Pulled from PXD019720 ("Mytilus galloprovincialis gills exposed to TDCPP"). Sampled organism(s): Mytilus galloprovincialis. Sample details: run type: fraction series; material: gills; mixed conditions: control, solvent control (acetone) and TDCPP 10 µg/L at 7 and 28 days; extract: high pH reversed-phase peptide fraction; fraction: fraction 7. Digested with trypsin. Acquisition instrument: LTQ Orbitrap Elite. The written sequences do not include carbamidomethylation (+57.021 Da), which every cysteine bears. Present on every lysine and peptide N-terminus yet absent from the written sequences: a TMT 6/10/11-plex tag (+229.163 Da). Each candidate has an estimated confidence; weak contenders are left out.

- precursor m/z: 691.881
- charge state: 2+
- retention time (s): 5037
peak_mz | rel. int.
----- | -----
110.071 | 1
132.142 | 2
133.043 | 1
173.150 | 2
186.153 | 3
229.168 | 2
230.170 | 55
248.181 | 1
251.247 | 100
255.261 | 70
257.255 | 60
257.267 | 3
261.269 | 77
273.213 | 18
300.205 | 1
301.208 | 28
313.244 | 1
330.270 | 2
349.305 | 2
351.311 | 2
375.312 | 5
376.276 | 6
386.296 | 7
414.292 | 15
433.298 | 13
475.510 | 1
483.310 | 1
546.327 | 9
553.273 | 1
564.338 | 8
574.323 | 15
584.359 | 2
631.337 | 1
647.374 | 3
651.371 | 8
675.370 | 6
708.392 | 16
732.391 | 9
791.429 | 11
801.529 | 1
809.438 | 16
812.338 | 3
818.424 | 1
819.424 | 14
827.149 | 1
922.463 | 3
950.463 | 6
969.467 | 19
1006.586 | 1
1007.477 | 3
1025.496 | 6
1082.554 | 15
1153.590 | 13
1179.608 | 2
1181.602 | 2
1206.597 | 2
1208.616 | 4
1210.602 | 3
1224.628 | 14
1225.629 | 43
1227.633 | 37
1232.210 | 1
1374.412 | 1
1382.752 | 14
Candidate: ALCTGSMGK [high, 99%]
Modified residues: only the fixed ones
Explained intensity: 40%
Cleavages seen: 8 of 8
Stretches of unproven order: none
Annotation: [(133.043, "imm. C(cam)"), (230.170, "intact tag"), (273.213, "a1"), (301.208, "b1"), (376.276, "y1"), (386.296, "a2"), (414.292, "b2"), (433.298, "y2"), (546.327, "a3"), (564.338, "y3"), (574.323, "b3"), (647.374, "a4"), (651.371, "y4"), (675.370, "b4"), (708.392, "y5"), (732.391, "b5"), (791.429, "y6-18"), (809.438, "y6"), (819.424, "b6"), (922.463, "a7"), (950.463, "b7"), (969.467, "y7"), (1007.477, "b8"), (1082.554, "y8"), (1382.752, "prec")]